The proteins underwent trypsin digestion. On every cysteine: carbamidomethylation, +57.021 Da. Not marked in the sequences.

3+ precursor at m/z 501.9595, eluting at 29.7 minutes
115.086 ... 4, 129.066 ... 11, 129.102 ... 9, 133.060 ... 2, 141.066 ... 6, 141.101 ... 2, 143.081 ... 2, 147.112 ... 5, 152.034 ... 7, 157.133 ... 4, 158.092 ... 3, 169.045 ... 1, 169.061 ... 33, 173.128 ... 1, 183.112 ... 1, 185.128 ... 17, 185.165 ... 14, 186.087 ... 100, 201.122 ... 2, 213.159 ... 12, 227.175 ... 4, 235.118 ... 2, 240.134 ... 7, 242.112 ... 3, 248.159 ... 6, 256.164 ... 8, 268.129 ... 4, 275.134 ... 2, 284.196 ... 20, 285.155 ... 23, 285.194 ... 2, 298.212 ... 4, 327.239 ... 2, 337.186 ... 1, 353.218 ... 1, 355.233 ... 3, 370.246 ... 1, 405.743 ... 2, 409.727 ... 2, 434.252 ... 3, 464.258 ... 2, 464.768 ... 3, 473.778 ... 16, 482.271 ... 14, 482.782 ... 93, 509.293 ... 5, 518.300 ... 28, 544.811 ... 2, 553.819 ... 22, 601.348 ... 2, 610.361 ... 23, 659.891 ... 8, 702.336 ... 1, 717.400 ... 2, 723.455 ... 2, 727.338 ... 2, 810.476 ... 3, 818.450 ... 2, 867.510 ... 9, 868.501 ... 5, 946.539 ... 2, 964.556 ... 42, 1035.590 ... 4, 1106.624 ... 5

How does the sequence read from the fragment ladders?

The neutral mass calculated from the precursor m/z 501.9595 and charge 3+ is 1502.857 Da.

Beginning at water plus a proton (19.018), read the y ions from the C-terminus:
y1 147.112: +128.094 = K
y2 248.159: +101.047 = T
y4 482.271: +234.112 = tentatively A + Y, or F + S, or H + P, order unknown
y5 610.361: +128.090 = K
y6 723.455: +113.094 = L/I
y7 810.476: +87.021 = S
y8 867.510: +57.034 = G
y9 964.556: +97.046 = P
y10 1035.590: +71.034 = A
y11 1106.624: +71.034 = A
From the final y ion to the full peptide (MH+): 397.24 = a stretch of undetermined residues

b series, reading in from the N-terminus, initial value a proton (1.007):
b2 186.087: +185.080 = tentatively A + N, or G + Q, order unknown
b3 285.155: +99.068 = V

Between the cleavages of b 285.155 and y 1106.624, by the precursor mass: 113.09 = L/I

That gives <185.080>VLAAPGSLK<234.112>TK; these steps do not settle the rest. Any L could be I.

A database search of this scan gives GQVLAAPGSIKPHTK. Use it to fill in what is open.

The gap of 185.080 is GQ, calculated 185.080.
The gap of 234.112 is PH, calculated 234.112.
Calculated mass 1502.857 Da; observed 1502.857 Da.

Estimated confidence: 99%
Ion assignments:
mz,ion
147.11,y1
248.16,y2
482.27,y4
610.36,y5
723.46,y6
810.48,y7
405.74,y7++
867.51,y8
434.25,y8++
964.56,y9
482.78,y9++
1035.59,y10
518.30,y10++
1106.62,y11
553.82,y11++
659.89,y13++
186.09,b2
285.16,b3
129.10,y1-H2O
464.26,y4-H2O
353.22,y6-H2O++
946.54,y9-H2O
473.78,y9-H2O++
509.29,y10-H2O++
544.81,y11-H2O++
601.35,y12-H2O++
169.06,b2-NH3
268.13,b3-NH3
158.09,a2
115.09,int. AA-CO
143.08,int. AA
157.13,int. LA-CO
173.13,int. SI-CO
183.11,int. SI-H2O
185.13,int. LA
185.17,int. VL-CO
201.12,int. SI
213.16,int. VL
235.12,int. PH
240.13,int. AAP
242.11,int. PGS
256.16,int. LAA
284.20,int. VLA
355.23,int. VLAA